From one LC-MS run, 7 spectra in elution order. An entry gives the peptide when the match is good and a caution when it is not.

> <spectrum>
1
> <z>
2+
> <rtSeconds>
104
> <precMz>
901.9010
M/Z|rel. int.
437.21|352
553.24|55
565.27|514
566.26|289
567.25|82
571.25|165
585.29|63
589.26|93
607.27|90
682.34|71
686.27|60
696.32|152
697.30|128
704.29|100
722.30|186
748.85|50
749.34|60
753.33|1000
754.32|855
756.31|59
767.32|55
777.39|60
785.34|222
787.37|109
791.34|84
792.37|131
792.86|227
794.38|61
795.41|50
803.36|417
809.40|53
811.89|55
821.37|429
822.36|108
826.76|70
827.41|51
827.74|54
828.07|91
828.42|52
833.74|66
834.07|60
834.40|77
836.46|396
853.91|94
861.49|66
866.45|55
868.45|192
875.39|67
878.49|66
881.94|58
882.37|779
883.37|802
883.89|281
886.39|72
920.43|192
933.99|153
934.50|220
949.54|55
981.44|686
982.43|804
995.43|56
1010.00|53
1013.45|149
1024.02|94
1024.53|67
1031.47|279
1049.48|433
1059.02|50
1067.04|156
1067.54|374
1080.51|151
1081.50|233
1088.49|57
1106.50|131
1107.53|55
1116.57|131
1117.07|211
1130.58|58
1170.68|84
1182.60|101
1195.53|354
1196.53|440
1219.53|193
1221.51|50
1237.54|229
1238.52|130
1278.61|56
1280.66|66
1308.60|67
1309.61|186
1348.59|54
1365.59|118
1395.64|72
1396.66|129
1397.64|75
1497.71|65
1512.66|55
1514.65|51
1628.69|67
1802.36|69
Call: SMSTSLDVVEGMQ[Deamidated]FDR
Certainty: 95%
Close rivals: n/a
Bond coverage: 13 of 15
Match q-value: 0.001
Precursor neutral mass: 1801.787 Da
Peak annotations: 437.21 y3; 566.26 y4; 697.30 y5; 754.32 y6; 883.37 y7; 982.43 y8; 1081.50 y9; 1196.53 y10; 1309.61 y11; 1396.66 y12; 1497.71 y13; 749.34 y13++; 792.86 y14++; 607.27 b6; 722.30 b7; 821.37 b8; 920.43 b9; 1049.48 b10; 1106.50 b11; 1237.54 b12; 1628.69 b15; 589.26 b6-H2O; 704.29 b7-H2O; 803.36 b8-H2O; 1031.47 b10-H2O; 1088.49 b11-H2O; 1219.53 b12-H2O; 1348.59 b13-H2O

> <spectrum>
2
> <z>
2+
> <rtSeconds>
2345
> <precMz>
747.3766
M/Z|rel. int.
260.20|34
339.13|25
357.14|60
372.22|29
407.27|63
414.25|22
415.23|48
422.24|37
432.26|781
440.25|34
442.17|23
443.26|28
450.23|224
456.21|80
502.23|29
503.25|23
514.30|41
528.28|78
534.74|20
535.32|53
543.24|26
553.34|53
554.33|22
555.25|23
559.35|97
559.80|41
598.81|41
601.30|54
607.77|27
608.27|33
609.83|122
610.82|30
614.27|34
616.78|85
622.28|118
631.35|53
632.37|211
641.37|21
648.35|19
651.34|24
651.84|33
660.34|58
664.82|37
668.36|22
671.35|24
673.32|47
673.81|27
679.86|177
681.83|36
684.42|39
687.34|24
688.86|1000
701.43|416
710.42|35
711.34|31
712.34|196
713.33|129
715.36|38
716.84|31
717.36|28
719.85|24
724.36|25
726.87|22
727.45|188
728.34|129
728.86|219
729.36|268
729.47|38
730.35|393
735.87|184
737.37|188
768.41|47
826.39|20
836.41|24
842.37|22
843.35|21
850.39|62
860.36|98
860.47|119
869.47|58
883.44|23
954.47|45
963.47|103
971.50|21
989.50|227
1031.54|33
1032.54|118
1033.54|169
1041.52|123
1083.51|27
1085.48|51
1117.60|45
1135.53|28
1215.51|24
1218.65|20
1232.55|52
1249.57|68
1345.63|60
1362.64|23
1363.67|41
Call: DGTTKENNPQFIK with an M+2 precursor
Certainty: 99%
Close rivals: n/a
Bond coverage: 11 of 12
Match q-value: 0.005
Precursor neutral mass: 1492.739 Da (M+2 peak)
Peak annotations: 260.20 y2; 407.27 y3; 535.32 y4; 632.37 y5; 860.47 y7; 989.50 y8; 1117.60 y9; 1218.65 y10; 609.83 y10++; 660.34 y11++; 688.86 y12++; 503.25 b5; 860.36 b8; 1085.48 b10; 543.24 b10++; 1232.55 b11; 616.78 b11++; 1345.63 b12; 673.32 b12++; 971.50 y8-H2O; 601.30 y10-NH3++; 651.34 y11-H2O++; 651.84 y11-NH3++; 679.86 y12-H2O++; 357.14 b4-H2O; 614.27 b6-H2O; 842.37 b8-H2O; 843.35 b8-NH3; 534.74 b10-NH3++; 1215.51 b11-NH3; 607.77 b11-H2O++; 608.27 b11-NH3++; 664.82 b12-NH3++; 737.37 precursor-H2O++

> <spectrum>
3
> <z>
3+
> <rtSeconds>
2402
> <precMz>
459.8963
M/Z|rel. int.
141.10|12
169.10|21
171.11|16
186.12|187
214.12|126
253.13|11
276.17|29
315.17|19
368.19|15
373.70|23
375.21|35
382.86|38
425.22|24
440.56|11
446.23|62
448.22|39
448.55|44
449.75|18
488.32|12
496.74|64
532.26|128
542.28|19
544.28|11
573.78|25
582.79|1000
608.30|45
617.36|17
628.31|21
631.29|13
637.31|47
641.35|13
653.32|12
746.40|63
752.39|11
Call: NVTAGAN[Deamidated]SMDIKR
Certainty: 70%
Close rivals: n/a
Precursor neutral mass: 1376.667 Da
Peak annotations: 496.74 y9++; 532.26 y10++; 582.79 y11++; 214.12 b2; 315.17 b3; 573.78 y11-H2O++; 368.19 b4-H2O; 186.12 a2

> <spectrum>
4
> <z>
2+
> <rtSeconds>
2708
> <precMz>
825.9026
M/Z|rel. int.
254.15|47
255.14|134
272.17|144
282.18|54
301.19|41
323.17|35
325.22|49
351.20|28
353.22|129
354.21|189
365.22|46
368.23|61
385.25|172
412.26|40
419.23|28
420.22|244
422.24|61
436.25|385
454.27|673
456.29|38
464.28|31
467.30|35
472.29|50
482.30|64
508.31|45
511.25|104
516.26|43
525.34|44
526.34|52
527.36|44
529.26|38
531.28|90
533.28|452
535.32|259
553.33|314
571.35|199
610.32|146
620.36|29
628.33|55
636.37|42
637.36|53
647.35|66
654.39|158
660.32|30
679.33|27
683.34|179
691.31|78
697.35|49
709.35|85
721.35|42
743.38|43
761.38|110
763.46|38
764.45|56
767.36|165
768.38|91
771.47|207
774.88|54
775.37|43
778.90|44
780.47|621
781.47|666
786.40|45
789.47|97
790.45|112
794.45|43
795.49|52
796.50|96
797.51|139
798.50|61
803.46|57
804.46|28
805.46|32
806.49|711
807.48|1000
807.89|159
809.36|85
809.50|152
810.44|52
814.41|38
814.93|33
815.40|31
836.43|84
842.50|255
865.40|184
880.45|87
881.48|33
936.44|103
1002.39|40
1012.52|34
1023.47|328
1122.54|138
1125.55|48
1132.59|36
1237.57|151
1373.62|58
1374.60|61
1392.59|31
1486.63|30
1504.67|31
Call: EGVKN[Deamidated]VSAGSNSMELK
Certainty: 99%
Close rivals: n/a
Bond coverage: 8 of 15
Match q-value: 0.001
Precursor neutral mass: 1649.791 Da
Peak annotations: 721.35 y6; 865.40 y8; 936.44 y9; 1023.47 y10; 1122.54 y11; 1237.57 y12; 683.34 y13++; 761.38 y15++; 529.26 b5; 628.33 b6; 786.40 b8; 511.25 b5-H2O; 610.32 b6-H2O; 697.35 b7-H2O; 768.38 b8-H2O

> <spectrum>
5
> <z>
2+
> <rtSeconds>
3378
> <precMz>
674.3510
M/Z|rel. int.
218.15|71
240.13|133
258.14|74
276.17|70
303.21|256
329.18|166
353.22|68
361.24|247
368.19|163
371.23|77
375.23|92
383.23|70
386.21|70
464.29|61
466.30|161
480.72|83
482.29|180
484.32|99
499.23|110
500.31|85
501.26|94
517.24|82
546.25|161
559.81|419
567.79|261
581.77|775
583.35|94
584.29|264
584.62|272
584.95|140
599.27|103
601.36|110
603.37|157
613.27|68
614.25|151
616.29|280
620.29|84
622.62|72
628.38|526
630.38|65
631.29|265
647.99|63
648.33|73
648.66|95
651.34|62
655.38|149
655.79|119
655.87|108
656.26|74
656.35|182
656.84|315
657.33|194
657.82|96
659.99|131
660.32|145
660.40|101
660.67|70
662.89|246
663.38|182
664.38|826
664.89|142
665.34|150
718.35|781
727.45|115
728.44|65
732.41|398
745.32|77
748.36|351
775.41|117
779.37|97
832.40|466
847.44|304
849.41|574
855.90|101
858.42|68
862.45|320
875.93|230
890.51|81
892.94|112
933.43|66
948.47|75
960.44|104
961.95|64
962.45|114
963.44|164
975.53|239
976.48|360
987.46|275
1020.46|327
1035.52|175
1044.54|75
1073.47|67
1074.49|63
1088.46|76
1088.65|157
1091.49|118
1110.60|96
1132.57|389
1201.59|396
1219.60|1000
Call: KSGVEN[Deamidated]ELETLK
Certainty: 99%
Close rivals: n/a
Bond coverage: 9 of 11
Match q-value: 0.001
Precursor neutral mass: 1346.687 Da
Peak annotations: 361.24 y3; 603.37 y5; 732.41 y6; 847.44 y7; 976.48 y8; 1132.57 y10; 1219.60 y11; 501.26 b5; 616.29 b6; 745.32 b7; 858.42 b8; 987.46 b9; 1201.59 b11; 599.27 b6-NH3; 665.34 precursor-H2O++

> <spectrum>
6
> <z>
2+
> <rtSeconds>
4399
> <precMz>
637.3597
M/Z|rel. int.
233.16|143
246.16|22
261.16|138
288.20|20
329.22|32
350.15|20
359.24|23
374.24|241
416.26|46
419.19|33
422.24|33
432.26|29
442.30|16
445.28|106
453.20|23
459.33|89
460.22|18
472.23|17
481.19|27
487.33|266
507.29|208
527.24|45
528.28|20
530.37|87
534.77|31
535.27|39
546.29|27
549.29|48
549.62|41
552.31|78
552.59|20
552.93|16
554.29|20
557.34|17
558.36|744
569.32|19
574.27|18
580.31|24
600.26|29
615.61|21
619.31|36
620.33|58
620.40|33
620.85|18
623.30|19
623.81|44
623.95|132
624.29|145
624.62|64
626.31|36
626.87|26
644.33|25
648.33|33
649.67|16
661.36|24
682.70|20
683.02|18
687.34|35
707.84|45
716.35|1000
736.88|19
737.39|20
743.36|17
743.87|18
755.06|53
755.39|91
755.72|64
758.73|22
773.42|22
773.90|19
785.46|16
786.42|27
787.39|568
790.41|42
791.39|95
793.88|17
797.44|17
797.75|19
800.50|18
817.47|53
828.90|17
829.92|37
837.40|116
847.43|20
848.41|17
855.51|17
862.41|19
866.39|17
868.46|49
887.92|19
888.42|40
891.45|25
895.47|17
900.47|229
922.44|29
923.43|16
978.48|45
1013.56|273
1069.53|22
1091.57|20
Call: FILLAPTVQ[Deamidated]DR
Certainty: 98%
Close rivals: n/a
Bond coverage: 5 of 10
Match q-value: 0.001
Precursor neutral mass: 1272.705 Da
Peak annotations: 419.19 y3; 716.35 y6; 787.39 y7; 900.47 y8; 1013.56 y9; 507.29 y9++; 261.16 b2; 374.24 b3; 487.33 b4; 558.36 b5; 233.16 a2; 459.33 a4; 530.37 a5

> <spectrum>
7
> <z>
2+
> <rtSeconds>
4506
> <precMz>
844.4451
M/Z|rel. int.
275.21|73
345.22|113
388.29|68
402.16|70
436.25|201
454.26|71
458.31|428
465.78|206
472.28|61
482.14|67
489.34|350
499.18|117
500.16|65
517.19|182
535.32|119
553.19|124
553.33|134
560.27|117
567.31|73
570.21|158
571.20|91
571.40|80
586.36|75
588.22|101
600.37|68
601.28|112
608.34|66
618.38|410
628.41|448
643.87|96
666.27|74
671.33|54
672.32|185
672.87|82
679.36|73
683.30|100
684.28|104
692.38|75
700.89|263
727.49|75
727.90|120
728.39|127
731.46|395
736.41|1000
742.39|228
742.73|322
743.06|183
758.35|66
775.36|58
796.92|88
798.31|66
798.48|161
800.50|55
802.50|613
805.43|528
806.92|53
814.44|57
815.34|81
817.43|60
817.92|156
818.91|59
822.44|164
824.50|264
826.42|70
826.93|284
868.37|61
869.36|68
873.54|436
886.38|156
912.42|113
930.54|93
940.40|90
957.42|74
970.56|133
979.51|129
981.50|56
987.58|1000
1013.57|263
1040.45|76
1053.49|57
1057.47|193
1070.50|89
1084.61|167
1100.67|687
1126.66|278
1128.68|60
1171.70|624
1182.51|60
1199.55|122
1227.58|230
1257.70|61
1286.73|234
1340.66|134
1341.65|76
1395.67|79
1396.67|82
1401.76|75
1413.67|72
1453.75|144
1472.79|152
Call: SQ[Deamidated]ANDALNAALETIKK
Certainty: 98%
Close rivals: n/a
Bond coverage: 13 of 15
Precursor neutral mass: 1686.876 Da
Peak annotations: 275.21 y2; 388.29 y3; 489.34 y4; 618.38 y5; 731.46 y6; 802.50 y7; 873.54 y8; 987.58 y9; 1100.67 y10; 1171.70 y11; 586.36 y11++; 1286.73 y12; 643.87 y12++; 700.89 y13++; 736.41 y14++; 402.16 b4; 517.19 b5; 588.22 b6; 815.34 b8; 886.38 b9; 957.42 b10; 1070.50 b11; 1199.55 b12; 1413.67 b14; 600.37 y5-H2O; 970.56 y9-NH3; 692.38 y13-NH3++; 727.90 y14-NH3++; 499.18 b5-H2O; 500.16 b5-NH3; 570.21 b6-H2O; 571.20 b6-NH3; 683.30 b7-H2O; 684.28 b7-NH3; 798.31 b8-NH3; 868.37 b9-H2O; 869.36 b9-NH3; 940.40 b10-NH3; 1053.49 b11-NH3; 1182.51 b12-NH3; 1395.67 b14-H2O; 1396.67 b14-NH3; 472.28 int(ETIK); 728.39 y14-NH3++ isotope

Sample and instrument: Peptides were produced with trypsin as the protease. For these measurements the instrument was LTQ Orbitrap Velos and fragmentation was done by CID.